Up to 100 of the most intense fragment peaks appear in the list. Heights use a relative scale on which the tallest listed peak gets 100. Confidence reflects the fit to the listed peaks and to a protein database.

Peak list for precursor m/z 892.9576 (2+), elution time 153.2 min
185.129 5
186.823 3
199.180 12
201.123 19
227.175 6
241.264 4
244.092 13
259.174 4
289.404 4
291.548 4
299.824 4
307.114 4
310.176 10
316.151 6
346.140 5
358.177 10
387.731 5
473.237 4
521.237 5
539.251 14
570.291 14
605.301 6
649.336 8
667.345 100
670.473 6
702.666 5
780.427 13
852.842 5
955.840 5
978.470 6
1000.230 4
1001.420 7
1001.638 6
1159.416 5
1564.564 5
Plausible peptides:
1. SLDQFETAILPPYYK (99%)
Modified residues: none; Precursor error: -1.5 ppm; Matched intensity: 65%; Protein: Maltokinase (treS, Q8KAR7); Precursor neutral mass: 1783.901 Da
Fragment assignments: 185.129 is int(AI), 199.180 is int(IL-CO), 201.123 is b2, 227.175 is int(IL), 244.092 is int(DQ), 310.176 is y2, 316.151 is b3, 358.177 is int(PPY), 473.237 is y3, 521.237 is int(PPYY), 570.291 is y4, 667.345 is y5, 780.427 is y6

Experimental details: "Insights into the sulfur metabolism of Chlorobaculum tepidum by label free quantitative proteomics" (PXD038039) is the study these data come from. Origin (species): Chlorobaculum tepidum TLS. Peptides were generated by digestion with trypsin. For these spectra the fragmentation method was HCD.